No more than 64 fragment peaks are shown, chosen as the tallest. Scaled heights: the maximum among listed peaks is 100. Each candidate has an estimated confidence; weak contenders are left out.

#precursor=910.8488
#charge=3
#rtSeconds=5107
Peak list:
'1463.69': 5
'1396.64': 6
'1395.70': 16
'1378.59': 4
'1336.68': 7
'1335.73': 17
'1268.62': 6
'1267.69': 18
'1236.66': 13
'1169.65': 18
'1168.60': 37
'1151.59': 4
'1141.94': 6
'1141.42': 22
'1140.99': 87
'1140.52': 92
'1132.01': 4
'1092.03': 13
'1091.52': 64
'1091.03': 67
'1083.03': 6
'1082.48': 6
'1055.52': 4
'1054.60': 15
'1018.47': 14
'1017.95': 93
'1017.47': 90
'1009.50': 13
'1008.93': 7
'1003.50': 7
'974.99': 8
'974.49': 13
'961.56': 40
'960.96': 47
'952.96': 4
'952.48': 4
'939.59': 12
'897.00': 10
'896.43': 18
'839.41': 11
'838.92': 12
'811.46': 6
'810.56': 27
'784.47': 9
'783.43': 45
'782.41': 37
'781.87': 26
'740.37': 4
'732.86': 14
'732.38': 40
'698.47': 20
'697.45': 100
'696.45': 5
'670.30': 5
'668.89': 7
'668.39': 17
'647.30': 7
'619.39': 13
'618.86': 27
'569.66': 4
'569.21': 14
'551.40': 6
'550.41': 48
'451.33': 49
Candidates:
- (tmtpro)-HVEIPEQVVQVNDEIFVK(tmtpro) (0.99)
Chemical formula: C112[13C]14H202N26[15N]4O36
Calculated mass: 2729.5249 Da
Precursor mass error: -0.1 ppm
Backbone bonds with an ion: 14 of 17
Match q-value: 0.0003
Residues whose order the peaks leave open: H1-E3, P5-E6
Interpreted peaks:
  451.33 y1
  550.41 y2
  551.40 y2 isotope
  569.21 b7 2+
  618.86 b8 2+
  668.39 b9 2+
  670.30 b3
  697.45 y3
  732.38 b10 2+
  782.41 b11 2+
  783.43 b4
  784.47 b4 isotope
  810.56 y4
  811.46 y4 isotope
  838.92 b12 2+
  896.43 b13 2+
  939.59 y5
  960.96 b14 2+
  974.49 y14 2+
  1009.50 b6
  1017.95 b15 2+
  1054.60 y6
  1055.52 y6 isotope
  1091.03 b16 2+
  1140.52 b17 2+
  1151.59 y7-NH3
  1168.60 y7
  1169.65 y7 isotope
  1236.66 b8
  1267.69 y8
  1268.62 y8 isotope
  1335.73 b9
  1336.68 b9 isotope
  1395.70 y9
  1396.64 y9 isotope
  1463.69 b10

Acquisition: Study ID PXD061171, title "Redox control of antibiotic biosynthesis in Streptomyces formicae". The biological material was derived from Streptomyces formicae. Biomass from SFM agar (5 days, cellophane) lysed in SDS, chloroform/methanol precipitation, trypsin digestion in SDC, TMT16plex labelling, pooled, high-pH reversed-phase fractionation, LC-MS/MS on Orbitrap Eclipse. Experimental condition: material: whole-cell biomass; medium: SFM agar; time: 5 days growth. Enzymatic digestion was performed using trypsin. Fragmentation by CID; spectra measured on Orbitrap Eclipse. MS2 resolution: low (0.5 m/z tolerance).